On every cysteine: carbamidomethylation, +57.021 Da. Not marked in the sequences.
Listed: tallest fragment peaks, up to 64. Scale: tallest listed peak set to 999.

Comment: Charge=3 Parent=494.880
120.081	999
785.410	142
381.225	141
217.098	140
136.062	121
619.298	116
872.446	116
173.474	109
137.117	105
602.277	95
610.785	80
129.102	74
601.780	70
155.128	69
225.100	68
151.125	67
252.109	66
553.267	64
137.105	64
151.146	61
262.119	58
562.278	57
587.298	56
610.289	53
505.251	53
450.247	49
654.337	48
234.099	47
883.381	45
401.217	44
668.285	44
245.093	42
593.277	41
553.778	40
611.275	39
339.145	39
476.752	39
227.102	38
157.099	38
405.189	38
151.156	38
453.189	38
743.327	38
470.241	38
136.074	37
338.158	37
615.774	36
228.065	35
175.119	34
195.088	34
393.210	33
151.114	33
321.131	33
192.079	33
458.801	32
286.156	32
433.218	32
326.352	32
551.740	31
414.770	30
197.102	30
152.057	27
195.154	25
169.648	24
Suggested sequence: FNGGHSPTHS(ph)PEK(+8), very high
Theoretical neutral mass: 1481.6180 Da; Protein: CD2-associated protein (CD2AP, Q9Y5K6); Order not fixed by the main ion series: G3-S6, P7-S10, P11-E12
Peak annotations: 120.081 is Imm-F; 137.117 is y_1-H2O+; 155.128 is y_1+; 195.088 is int. GH; 197.102 is int. HS-CO; 225.100 is int. HS; 227.102 is int. PE; 245.093 is b_2-NH3+; 252.109 is int. GGH; 262.119 is b_2+; 339.145 is int. GGHS; 381.225 is y_3+; 393.210 is y_7-H3PO4++; 450.247 is y_4-H3PO4+; 505.251 is y_9-H3PO4++; 562.278 is y_11-H3PO4++; 587.298 is y_5-H3PO4+; 615.774 is b_12-H3PO4++; 619.298 is y_12-H3PO4++; 668.285 is y_12++; 785.410 is y_7-H3PO4+; 872.446 is y_8-H3PO4+; 883.381 is y_7+

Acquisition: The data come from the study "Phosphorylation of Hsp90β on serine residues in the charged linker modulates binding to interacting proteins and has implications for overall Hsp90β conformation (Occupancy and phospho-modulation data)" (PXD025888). The sample was obtained from Homo sapiens. Instrument | Orbitrap Fusion.